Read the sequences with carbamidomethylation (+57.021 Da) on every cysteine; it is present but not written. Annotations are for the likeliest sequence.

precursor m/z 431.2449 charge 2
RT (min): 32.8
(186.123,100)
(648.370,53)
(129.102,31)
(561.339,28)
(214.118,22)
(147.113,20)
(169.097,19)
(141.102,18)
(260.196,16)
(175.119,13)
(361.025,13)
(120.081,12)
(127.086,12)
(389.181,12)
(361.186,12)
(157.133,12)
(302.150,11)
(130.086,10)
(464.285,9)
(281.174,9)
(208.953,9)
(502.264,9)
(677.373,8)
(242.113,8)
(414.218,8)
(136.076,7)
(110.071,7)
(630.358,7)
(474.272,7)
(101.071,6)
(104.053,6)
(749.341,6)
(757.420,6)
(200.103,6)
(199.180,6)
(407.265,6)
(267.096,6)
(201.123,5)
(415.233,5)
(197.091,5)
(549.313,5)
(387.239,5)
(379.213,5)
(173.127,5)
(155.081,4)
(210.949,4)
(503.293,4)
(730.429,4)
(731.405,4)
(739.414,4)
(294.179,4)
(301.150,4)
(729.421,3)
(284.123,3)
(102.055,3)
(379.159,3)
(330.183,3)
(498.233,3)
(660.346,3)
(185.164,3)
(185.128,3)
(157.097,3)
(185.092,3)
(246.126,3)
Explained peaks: y(1) +K = 147.113 | y(2) +I = 260.196 | y(3) +F = 407.265 | y(4) +G = 464.285 | y(5) +P = 561.339 | y(5)^2+ = 281.174 | y(6) +S = 648.370 | b(2) +NV = 214.118 | b(3) +S = 301.150 | y(1)-18 = 129.102 | y(1)-17 = 130.086 | y(6)-18 = 630.358 | y(7)-18 = 729.421 | b(2)-17 = 197.091 | b(3)-17 = 284.123 | a(2) = 186.123 | PG-28 internal = 127.086 | PG internal = 155.081 | SP-28 internal = 157.097 | SP internal = 185.092 | SPG internal = 242.113 | PGF internal = 302.150 | SPGF internal = 389.181 | PGFI internal = 415.233 | imm(F) = 120.081
What it could be:
  NVSPGFIK: 0.99
Modifications: none | Chemical formula: C40H64N10O11 | Monoisotopic mass: 860.4756 Da | Precursor error: -0.4 ppm | Share of listed intensity explained: 61% | Organism: Homo sapiens | Neutral mass: 860.475 Da | Stretches of unproven order: N1-V2

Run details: Organism(s): Homo sapiens. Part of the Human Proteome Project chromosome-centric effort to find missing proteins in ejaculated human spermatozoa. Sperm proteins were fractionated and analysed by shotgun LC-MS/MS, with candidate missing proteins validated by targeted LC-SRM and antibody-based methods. Sample conditions: material: ejaculated spermatozoa. enzyme=trypsin. Fragmentation method: HCD.